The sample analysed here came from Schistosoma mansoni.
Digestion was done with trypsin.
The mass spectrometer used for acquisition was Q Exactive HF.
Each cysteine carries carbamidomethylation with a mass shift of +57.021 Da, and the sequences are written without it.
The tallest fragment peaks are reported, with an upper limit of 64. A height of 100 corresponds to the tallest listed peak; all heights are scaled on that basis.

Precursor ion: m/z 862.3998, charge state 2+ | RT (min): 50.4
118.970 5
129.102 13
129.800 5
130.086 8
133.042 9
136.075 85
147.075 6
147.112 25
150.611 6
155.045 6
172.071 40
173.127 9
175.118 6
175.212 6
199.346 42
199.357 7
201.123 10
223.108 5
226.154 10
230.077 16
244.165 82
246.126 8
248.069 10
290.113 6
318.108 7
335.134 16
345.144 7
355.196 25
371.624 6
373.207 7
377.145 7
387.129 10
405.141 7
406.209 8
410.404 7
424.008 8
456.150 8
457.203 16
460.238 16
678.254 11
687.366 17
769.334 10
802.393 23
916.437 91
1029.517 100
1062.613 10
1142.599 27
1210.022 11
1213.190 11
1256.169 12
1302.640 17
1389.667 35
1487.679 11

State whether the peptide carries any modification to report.
None.

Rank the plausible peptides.
  GNYSCILNDNLSEPK, probability 99%

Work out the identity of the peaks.
* 147.112 = y1
* 244.165 = y2
* 373.207 = y3
* 460.238 = y4
* 687.366 = y6
* 802.393 = y7
* 916.437 = y8
* 1029.517 = y9
* 1142.599 = y10
* 1302.640 = y11
* 1389.667 = y12
* 172.071 = b2
* 335.134 = b3
* 129.102 = y1-H2O
* 130.086 = y1-NH3
* 226.154 = y2-H2O
* 355.196 = y3-H2O
* 155.045 = b2-NH3
* 318.108 = b3-NH3
* 405.141 = b4-NH3
* 678.254 = b6-NH3
* 173.127 = int. LS-CO
* 201.123 = int. LS
* 230.077 = int. ND
* 248.069 = int. SC
* 457.203 = int. LNDN
* 133.042 = immonium C(cam)
* 136.075 = immonium Y

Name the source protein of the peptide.
Uncharacterized protein (G4VJ49), residues 108 to 122.

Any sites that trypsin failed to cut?
Zero missed sites.